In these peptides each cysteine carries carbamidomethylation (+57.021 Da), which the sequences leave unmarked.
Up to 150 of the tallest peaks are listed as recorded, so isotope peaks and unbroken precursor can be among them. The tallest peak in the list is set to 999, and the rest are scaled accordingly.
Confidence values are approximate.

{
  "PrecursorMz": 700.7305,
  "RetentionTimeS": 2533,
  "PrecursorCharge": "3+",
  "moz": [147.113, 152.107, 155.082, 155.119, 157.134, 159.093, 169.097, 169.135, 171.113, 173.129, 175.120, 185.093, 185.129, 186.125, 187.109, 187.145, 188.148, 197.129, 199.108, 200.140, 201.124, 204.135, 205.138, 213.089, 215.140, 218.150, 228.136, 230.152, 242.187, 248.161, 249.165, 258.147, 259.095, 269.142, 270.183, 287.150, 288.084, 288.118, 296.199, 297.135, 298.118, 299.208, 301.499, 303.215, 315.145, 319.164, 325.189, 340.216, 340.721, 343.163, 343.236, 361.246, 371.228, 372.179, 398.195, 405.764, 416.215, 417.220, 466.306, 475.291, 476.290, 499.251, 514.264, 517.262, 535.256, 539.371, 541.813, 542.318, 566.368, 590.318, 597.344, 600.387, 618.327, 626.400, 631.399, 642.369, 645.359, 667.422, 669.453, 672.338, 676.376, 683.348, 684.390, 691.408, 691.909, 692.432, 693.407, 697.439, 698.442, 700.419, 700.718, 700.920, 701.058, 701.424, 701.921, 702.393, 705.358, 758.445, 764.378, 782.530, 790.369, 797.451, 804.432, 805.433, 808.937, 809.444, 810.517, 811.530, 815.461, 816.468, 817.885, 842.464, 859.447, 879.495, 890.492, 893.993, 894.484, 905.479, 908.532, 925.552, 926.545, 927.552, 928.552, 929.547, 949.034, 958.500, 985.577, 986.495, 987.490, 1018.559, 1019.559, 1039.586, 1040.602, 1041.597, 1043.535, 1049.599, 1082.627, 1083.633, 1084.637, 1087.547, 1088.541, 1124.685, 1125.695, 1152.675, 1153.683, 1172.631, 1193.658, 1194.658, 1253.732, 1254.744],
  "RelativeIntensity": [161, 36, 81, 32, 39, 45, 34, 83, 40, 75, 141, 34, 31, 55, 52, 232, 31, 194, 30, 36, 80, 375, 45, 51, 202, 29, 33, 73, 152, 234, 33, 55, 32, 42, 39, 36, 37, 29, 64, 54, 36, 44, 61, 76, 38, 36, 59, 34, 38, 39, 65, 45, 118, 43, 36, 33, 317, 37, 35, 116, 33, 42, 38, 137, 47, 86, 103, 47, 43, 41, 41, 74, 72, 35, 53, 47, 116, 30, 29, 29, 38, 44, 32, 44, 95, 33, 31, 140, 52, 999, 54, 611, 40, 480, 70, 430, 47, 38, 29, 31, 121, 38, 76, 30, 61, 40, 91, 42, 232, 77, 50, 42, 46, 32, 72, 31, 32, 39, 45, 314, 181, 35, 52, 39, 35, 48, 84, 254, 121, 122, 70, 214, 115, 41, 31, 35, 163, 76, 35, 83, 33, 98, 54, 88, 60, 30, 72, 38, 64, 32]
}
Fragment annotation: y2+ (204.135) | y4+ (416.215) | a2+ (187.145) | y8+ (815.461) | b2+ (215.140) | b2-H2O+ (197.129) | y11+ (1082.627) | y1+ (147.113) | y5+ (517.262) | b9+ (1018.559) | b4+ (371.228) | y6+ (645.359) | y11++ (541.813) | y10+ (985.577) | y8+ isotope (816.468) | y11+ isotope (1083.633) | b8+ (890.492) | y12-NH3+ (1193.658) | b9+ isotope (1019.559) | a4+ (343.236) | b3-H2O+ (296.199) | y15++ (808.937) | PGLG internal (325.189) | TVG internal (258.147) | y2-H2O+ (186.125) | y2-NH3+ (187.109) | y9+ (928.552) | KYDQ internal (535.256) | y11++ isotope (542.318) | y2+ isotope (205.138) | GIK internal (299.208) | PGLGLK internal (566.368) | y5-H2O+ (499.251) | y15++ isotope (809.444) | VGI internal (270.183) | y7+ (758.445) | y12-NH3+ isotope (1194.658) | y8-H2O+ (797.451) | y4+ isotope (417.220) | y3+ (319.164) | b18++ (949.034) | y11+ 2nd isotope (1084.637) | b5-H2O+ (466.306) | GLG internal (228.136) | a2+ isotope (188.148) | y17++ (893.993) | b11+ (1172.631)
Sequences that fit:
1. ITVGIKYDQPGLGLKTPDGK 0.99
Formula: C95H158N24O29
Theoretical neutral mass: 2099.1627 Da
Precursor error: +3.3 ppm
Explained intensity: 32%
Bonds covered: 16 of 19
Measured neutral mass: 2099.170 Da
Probable second peptide in the scan: RVIAVSAIDNLTK, charge 2, m/z 700.42; its peaks: y2+ (248.161) | y3+ (361.246) | y4+ (475.291) | b5+ (539.371) | y5+ (590.318) | b6+ (626.400) | b7+ (697.439) | b8+ (810.517) | b9+ (925.552) | b10+ (1039.586) | b11+ (1152.675) | b12+ (1253.732)

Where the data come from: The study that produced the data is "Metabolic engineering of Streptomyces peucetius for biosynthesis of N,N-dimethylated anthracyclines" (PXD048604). The origin of the sample is Streptomyces peucetius subsp. caesius. Proteins were digested with trypsin. Fragment spectra were generated by HCD and measured on Q Exactive HF.